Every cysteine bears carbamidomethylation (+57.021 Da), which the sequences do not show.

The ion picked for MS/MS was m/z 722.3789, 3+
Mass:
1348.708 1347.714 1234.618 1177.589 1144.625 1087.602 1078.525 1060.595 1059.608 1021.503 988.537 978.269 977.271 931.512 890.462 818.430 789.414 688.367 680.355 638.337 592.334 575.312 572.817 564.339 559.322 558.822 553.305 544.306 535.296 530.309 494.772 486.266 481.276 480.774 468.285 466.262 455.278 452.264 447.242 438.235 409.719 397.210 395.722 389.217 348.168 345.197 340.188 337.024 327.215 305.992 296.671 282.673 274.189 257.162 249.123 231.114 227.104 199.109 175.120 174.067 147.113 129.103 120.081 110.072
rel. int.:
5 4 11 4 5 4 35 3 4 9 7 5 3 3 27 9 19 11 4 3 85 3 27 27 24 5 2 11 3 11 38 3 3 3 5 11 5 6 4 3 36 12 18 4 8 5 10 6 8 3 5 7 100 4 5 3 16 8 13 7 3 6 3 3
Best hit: GIRQHPELGVGMTTEGIDVR
Conf.: 0.99
Molecular formula: C91H153N29O30S
Mass error: +4.1 ppm
Explained intensity: 82%
Bond coverage: 16 of 19
Precursor neutral mass: 2164.115 Da
Order not fixed by the main ion series: G1-R3, G16-I17
Fragment assignments:
m/z 110.07: imm(H)
m/z 175.12: y1
m/z 199.11: int PE-CO
m/z 227.10: int PE
m/z 257.16: y2-NH3
m/z 274.19: y2
m/z 296.67: b5^2+
m/z 327.22: b3
m/z 340.19: int PEL
m/z 345.20: b6^2+
m/z 389.22: y3
m/z 397.21: int PELG
m/z 409.72: b7^2+
m/z 455.28: b4
m/z 466.26: b8^2+
m/z 494.77: b9^2+
m/z 535.30: b10-H2O^2+
m/z 544.31: b10^2+
m/z 559.32: y5
m/z 564.34: a5
m/z 572.82: b11^2+
m/z 575.31: b5-NH3
m/z 592.33: b5
m/z 638.34: b12^2+
m/z 680.36: b13-NH3^2+
m/z 688.37: y6
m/z 789.41: y7
m/z 818.43: b7
m/z 890.46: y8
m/z 931.51: b8
m/z 988.54: b9
m/z 1021.50: y9
m/z 1059.61: a10
m/z 1078.53: y10
m/z 1087.60: b10
m/z 1144.63: b11
m/z 1177.59: y11
m/z 1234.62: y12

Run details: Species: Homo sapiens. The peptides come from proteins digested with trypsin. Fragmentation mode: HCD.